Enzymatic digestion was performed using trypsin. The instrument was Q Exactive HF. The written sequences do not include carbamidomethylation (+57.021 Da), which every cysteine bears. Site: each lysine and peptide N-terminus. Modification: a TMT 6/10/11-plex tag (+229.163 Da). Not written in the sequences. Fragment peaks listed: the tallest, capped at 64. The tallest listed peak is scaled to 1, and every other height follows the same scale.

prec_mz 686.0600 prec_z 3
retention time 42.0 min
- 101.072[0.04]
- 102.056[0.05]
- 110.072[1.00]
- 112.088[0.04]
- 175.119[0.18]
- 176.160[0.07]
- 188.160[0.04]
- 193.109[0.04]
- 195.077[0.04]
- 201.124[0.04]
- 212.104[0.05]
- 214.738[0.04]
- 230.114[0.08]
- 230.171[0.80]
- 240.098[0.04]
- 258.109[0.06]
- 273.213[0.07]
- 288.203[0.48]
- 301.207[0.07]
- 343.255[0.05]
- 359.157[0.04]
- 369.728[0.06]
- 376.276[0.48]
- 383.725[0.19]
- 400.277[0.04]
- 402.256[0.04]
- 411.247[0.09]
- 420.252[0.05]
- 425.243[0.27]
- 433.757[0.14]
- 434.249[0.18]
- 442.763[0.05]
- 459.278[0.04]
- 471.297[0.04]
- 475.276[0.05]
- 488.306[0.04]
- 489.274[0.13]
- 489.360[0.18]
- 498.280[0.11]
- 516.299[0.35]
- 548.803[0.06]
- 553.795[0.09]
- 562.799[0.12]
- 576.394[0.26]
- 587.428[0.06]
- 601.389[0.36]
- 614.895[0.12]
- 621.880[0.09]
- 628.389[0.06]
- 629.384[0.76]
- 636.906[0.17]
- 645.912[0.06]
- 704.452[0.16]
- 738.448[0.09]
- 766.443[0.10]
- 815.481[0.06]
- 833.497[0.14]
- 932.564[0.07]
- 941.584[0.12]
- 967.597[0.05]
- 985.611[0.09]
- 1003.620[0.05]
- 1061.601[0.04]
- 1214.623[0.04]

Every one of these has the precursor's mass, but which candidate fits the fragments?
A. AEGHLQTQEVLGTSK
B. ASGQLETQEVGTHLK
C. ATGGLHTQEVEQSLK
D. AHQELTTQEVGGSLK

Answer: C, ATGGLHTQEVEQSLK. Matched b and y ion counts: 2 for A, 3 for B, 17 for C and 4 for D.

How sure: 0.90
Annotated peaks: imm(Q) = 101.072; imm(E) = 102.056; imm(H) = 110.072; int(SL) = 201.124; int(TQ-H2O) = 212.104; int(TQ) = 230.114; tag ion = 230.171; int(QE-H2O) = 240.098; int(QE) = 258.109; a1 = 273.213; b1 = 301.207; int(TQE) = 359.157; y1 = 376.276; b6++ = 383.725; b2 = 402.256; b7-H2O++ = 425.243; b7++ = 434.249; b3 = 459.278; a4 = 488.306; b8-H2O++ = 489.274; y2 = 489.360; b8++ = 498.280; b4 = 516.299; b9-H2O++ = 553.795; b9++ = 562.799; y3 = 576.394; a5 = 601.389; b5 = 629.384; y4 = 704.452; a6 = 738.448; b6 = 766.443; y5-H2O = 815.481; y5 = 833.497; y6 = 932.564; y7 = 1061.601